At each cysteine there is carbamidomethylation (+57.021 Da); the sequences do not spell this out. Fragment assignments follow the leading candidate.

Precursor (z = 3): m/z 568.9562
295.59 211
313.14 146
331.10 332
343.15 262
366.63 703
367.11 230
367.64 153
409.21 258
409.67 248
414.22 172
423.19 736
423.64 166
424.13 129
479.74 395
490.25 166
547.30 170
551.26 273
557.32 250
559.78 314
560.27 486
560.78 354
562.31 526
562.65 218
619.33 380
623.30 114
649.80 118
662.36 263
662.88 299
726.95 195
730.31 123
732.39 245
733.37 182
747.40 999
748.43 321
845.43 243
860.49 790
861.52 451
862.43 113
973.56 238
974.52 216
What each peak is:
- 295.59: b5^2
- 331.10: b6^2
- 366.63: b7^2
- 414.22: b8-H2O^2
- 423.19: b8^2
- 479.74: b9^2
- 490.25: y4
- 619.33: y5
- 649.80: b12-H2O^2
- 662.36: y12^2
- 726.95: y13^2
- 732.39: b7
- 747.40: y6
- 748.43: y6 13C
- 845.43: b8
- 860.49: y7
- 861.52: y7 13C
- 973.56: y8
Candidate sequences:
1) DHEAHAAILQETIEK: almost certain, 99%
Elemental formula: C73H117N21O26
Theoretical neutral mass: 1703.8479 Da
Precursor error: -0.6 ppm
Bond coverage: 9 of 14
Protein match: Ferritin (BAE27_14090, A0A1E7YYQ1)
Residues: 96-110
Species: Acidithiobacillus caldus
Observed mass: 1703.847 Da
Residues whose order the peaks leave open: D1-H2, A4-H5, T12-K15

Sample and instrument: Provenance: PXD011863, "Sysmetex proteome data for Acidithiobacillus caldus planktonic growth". Sample origin: Acidithiobacillus caldus. Sample details: material: planktonic cells. Digestion of the proteins employed trypsin. Recorded on LTQ Orbitrap Elite. MS2 resolution: low (0.5 m/z tolerance).